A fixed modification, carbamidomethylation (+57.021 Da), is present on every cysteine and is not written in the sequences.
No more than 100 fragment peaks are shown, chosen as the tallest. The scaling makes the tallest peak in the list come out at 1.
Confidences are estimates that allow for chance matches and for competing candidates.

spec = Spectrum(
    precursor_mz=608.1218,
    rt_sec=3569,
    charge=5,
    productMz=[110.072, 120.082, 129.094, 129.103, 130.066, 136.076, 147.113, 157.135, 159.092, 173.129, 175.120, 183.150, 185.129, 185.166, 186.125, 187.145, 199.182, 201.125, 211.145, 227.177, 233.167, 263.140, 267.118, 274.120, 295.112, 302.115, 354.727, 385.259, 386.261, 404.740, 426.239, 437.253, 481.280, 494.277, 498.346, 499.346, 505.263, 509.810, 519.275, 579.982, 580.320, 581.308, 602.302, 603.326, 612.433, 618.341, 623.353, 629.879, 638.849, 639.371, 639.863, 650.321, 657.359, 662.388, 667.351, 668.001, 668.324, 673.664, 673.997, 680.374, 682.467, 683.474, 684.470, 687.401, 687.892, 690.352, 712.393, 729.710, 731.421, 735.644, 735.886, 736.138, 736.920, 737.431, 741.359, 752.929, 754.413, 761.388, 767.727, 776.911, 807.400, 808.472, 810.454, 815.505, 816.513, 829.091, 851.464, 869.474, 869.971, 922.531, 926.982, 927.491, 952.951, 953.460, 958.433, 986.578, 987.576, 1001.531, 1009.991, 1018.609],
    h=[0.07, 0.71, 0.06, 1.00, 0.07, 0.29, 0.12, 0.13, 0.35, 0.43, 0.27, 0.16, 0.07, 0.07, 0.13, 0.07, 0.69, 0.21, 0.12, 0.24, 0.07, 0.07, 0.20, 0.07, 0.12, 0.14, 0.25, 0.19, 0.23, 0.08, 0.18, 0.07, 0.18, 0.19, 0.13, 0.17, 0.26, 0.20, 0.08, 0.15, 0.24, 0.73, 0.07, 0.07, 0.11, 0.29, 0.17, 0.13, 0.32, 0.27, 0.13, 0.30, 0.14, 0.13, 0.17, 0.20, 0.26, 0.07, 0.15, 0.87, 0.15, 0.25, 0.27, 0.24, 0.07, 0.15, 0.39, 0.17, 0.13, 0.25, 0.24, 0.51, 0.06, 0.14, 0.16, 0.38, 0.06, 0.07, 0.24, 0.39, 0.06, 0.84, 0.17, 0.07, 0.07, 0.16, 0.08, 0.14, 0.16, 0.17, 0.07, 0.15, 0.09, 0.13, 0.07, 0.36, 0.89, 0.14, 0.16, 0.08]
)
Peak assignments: 120.082 = immonium F | 159.092 = immonium W | 175.120 = y1 | 404.740 = y7++ | 426.239 = b9++ | 481.280 = b5 | 494.277 = y4 | 509.810 = y9++ | 519.275 = b10++ | 579.982 = y16+++ | 580.320 = y16+++ isotope | 581.308 = y5 | 623.353 = b7 | 638.849 = y12++ | 650.321 = b12++ | 667.351 = y18+++ | 673.664 = b19+++ | 673.997 = b19+++ isotope | 680.374 = y6 | 712.393 = y13++ | 767.727 = y20+++ | 776.911 = y14++ | 807.400 = b15++ | 808.472 = y7 | 829.091 = y22+++ | 851.464 = b9 | 869.474 = y16++ | 869.971 = y16++ isotope | 926.982 = y17++ | 927.491 = y17++ isotope | 952.951 = b18++ | 953.460 = b18++ isotope | 1009.991 = b19++ | 1018.609 = y9
Best candidate: PPSAKAAIDWFDGKEFSGNPIKVSFATR - high, 99%
PTMs: none; Monoisotopic mass: 3035.5505 Da; Precursor mass error: +7.3 ppm; Share of listed intensity explained: 40%; Backbone bonds with an ion: 18 of 27; Source protein: RNA-binding protein FUS (FUS, P35637); Protein's organism: Homo sapiens; Measured neutral mass: 3035.573 Da; Order not fixed by the main ion series: P1-K5, G13-K14, S17-G18, P20-I21, F25-T27

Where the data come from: Organism: Homo sapiens. Peptides were fragmented with HCD.